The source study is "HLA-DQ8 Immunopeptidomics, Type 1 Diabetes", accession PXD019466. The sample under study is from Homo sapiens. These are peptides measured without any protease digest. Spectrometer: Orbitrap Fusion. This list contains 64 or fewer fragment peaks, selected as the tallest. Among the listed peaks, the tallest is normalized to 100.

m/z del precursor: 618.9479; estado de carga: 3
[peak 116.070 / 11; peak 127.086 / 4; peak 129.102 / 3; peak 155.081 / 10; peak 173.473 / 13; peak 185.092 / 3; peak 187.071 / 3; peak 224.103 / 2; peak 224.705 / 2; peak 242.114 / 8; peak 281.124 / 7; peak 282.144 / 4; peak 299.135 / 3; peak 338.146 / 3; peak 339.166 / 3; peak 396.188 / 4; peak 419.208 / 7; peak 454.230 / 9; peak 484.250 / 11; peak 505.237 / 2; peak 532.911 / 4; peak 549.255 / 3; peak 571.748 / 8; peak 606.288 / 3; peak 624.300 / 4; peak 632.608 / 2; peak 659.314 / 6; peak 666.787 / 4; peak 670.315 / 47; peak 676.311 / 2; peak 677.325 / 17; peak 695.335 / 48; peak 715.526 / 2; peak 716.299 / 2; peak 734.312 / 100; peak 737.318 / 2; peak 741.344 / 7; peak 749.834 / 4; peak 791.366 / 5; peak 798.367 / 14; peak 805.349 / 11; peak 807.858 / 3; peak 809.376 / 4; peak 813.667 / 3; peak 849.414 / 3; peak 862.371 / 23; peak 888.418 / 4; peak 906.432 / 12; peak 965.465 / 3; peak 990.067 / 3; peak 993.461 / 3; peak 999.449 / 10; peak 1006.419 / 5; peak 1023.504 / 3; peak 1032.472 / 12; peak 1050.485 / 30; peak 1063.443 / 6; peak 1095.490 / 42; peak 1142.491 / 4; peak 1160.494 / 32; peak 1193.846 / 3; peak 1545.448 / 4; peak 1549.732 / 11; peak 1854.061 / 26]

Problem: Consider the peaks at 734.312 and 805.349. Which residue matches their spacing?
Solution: The spacing comes out at 71.037. That corresponds to alanine (A), residue mass 71.037.

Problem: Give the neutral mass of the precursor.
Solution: 1853.822 Da, obtained as 3 × (m/z − 1.00728).

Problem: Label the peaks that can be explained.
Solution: 116.070: y1 +P | 419.208: y3 +RM[Oxidation] | 734.312: y6 +GEE | 805.349: y7 +A | 862.371: y8 +G | 1006.419: y10 +GS | 1063.443: y11 +G | 1160.494: y12 +P | 666.787: y14++ +TA | 155.081: b2 +GP | 242.114: b3 +S | 339.166: b4 +P | 624.300: b7 +PST | 695.335: b8 +A | 849.414: b10 +PG | 906.432: b11 +G | 993.461: b12 +S | 1050.485: b13 +G | 484.250: y4-CH4SO | 670.315: y6-CH4SO | 716.299: y6-H2O | 999.449: y11-CH4SO | 1142.491: y12-H2O | 571.748: y12-H2O++ | 749.834: y16-H2O++ | 798.367: y17-H2O++ | 224.103: b3-H2O | 505.237: b6-H2O | 606.288: b7-H2O | 677.325: b8-H2O | 888.418: b11-H2O | 1032.472: b13-H2O | 127.086: a2 | 965.465: a12 | 185.092: internal-PS | 187.071: internal-GE | 282.144: internal-PSP | 299.135: internal-PGGS | 454.230: internal-PPSTA

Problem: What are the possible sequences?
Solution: GPSPPSTAPGGSGAGEERM[Oxidation]P
Confidence: high, 99%

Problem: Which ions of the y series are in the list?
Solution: y1, y3, y6, y7, y8, y10, y11, y12 and y14.

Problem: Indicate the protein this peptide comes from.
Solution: Interleukin-2 receptor subunit beta (IL2RB, P14784), residues 437 to 456.

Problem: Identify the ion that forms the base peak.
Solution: m/z 734.312 corresponds to y6, i.e. the last 6 residues (GEERMP), charge 1+.